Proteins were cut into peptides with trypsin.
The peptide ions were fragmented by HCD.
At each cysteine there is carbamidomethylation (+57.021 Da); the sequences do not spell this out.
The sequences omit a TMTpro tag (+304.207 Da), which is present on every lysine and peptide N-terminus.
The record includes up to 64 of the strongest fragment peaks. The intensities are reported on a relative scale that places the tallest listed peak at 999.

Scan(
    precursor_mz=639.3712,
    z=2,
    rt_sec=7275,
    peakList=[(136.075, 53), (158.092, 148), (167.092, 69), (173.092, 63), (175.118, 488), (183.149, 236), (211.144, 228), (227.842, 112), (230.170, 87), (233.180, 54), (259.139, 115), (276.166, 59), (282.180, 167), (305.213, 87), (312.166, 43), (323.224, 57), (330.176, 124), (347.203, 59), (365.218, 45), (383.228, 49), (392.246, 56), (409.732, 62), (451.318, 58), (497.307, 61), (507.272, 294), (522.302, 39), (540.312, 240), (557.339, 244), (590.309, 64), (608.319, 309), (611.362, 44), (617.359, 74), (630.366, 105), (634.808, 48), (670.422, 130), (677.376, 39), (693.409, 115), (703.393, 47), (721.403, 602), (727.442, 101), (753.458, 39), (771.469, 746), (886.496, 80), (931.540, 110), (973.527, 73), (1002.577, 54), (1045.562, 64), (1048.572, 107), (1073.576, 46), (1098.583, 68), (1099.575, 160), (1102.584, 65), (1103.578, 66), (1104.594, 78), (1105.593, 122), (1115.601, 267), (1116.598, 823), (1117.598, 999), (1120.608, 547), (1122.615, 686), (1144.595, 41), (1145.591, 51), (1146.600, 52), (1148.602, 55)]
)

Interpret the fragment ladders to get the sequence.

In neutral form, the 2+ precursor at m/z 639.3712 has a mass of 1276.728 Da.

y-ion series, C-terminus onward, starting at 19.018 (water plus a proton):
y1 175.118: +156.100 = R
y2 276.166: +101.048 = T
y3 347.203: +71.037 = A
y5 557.339: +210.136 = a gap that could be L/I + P
y6 670.422: +113.083 = L/I
y7 771.469: +101.047 = T
y8 886.496: +115.027 = D
Remaining mass between the last y ion and MH+: 391.24 = S with the terminal +304.21

Take a proton (1.007) as the start and read the b series from the N-terminus:
b1 392.246: +391.239 = S with the terminal +304.21
b2 507.272: +115.026 = D
b3 608.319: +101.047 = T
b4 721.403: +113.084 = L/I
b6 931.540: +210.137 = a gap that could be L/I + P
b7 1002.577: +71.037 = A
(MH+ - H2O) less the final b ion: 257.15 = a gap that could be R + T

Putting the steps together: SDTL{210.137}ATR. This is not a full sequence. Read L as L or I.

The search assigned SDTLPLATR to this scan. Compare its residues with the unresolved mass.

Gap 210.137 -> PL (210.137)
Its calculated mass is 1276.731 Da, and the precursor gives 1276.728.

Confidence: confident, 99%
Fragment assignments:
* 158.09 = y1-17
* 175.12 = y1
* 259.14 = y2-17
* 276.17 = y2
* 282.18 = int(PLA)
* 305.21 = cleaved tag
* 330.18 = y3-17
* 347.20 = y3
* 383.23 = int(PLAT)
* 392.25 = b1
* 507.27 = b2
* 540.31 = y5-17
* 557.34 = y5
* 590.31 = b3-18
* 608.32 = b3
* 630.37 = parent-18(2+)
* 670.42 = y6
* 693.41 = a4
* 703.39 = b4-18
* 721.40 = b4
* 753.46 = y7-18
* 771.47 = y7
* 886.50 = y8
* 931.54 = b6
* 1002.58 = b7